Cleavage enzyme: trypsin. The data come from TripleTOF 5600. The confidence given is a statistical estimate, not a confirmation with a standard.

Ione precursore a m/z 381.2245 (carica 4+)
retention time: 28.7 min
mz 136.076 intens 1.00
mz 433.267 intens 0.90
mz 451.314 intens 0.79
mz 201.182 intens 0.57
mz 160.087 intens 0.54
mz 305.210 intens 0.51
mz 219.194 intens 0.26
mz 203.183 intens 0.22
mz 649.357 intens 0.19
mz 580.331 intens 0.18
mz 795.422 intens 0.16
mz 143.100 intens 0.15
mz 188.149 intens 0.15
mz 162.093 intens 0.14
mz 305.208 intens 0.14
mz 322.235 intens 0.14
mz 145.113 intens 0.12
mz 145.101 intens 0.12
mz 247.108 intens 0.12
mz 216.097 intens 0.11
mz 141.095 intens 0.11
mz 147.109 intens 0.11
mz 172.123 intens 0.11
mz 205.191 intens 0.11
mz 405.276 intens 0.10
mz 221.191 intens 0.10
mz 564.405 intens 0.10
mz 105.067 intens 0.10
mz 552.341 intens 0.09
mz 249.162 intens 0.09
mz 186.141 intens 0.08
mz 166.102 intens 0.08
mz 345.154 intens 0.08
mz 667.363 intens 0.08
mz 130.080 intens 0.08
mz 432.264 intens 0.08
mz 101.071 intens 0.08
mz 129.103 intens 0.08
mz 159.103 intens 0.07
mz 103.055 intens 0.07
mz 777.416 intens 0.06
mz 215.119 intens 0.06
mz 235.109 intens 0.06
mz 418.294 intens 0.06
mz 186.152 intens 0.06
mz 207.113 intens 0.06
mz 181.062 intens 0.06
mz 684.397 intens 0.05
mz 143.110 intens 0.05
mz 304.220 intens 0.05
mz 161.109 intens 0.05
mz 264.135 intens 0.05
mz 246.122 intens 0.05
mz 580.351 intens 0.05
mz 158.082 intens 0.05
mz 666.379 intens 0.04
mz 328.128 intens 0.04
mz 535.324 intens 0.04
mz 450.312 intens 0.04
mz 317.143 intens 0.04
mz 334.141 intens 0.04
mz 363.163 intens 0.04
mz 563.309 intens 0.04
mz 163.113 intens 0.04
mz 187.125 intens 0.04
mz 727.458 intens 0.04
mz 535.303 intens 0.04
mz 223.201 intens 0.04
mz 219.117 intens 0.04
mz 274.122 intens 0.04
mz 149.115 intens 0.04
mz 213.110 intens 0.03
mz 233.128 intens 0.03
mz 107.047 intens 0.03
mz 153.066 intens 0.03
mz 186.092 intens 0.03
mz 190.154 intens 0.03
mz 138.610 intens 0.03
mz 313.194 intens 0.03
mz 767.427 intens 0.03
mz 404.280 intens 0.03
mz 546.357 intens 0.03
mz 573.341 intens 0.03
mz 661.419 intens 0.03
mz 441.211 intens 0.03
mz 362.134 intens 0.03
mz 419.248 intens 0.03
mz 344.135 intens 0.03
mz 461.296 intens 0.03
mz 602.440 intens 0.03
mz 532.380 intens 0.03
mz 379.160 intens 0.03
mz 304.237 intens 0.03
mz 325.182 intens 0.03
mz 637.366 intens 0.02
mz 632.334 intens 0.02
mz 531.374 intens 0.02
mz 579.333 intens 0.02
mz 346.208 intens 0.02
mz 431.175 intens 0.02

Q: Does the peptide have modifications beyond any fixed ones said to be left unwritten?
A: Yep: an iTRAQ 8-plex tag on the N-terminus and an iTRAQ 8-plex tag on K7.

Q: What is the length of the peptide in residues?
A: Residues: 7.

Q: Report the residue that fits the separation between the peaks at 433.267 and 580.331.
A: They sit 147.064 apart, and that matches phenylalanine (F) (residue mass 147.068).

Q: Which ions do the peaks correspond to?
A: 101.071 (imm. Q); 136.076 (imm. Y); 305.210 (cleaved tag); 345.154 (internal FSQ-H2O); 363.163 (internal FSQ); 379.160 (internal SQY); 405.276 (a1); 433.267 (b1); 451.314 (y1); 552.341 (a2); 563.309 (b2-NH3); 580.331 (b2); 649.357 (b3-H2O); 667.363 (b3); 727.458 (y3); 767.427 (a4); 777.416 (b4-H2O); 795.422 (b4)

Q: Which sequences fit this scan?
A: {"(itraq8)-QFSQYIK(itraq8)": "high"}

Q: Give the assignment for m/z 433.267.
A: At m/z 433.267 the ion is b1, which denotes the first residue (Q), charge 1+.

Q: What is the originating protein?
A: Large ribosomal subunit protein uL18 (Rpl5, P47962), residues 222 to 228.

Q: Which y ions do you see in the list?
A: y1 and y3.

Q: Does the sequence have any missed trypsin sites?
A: No missed sites.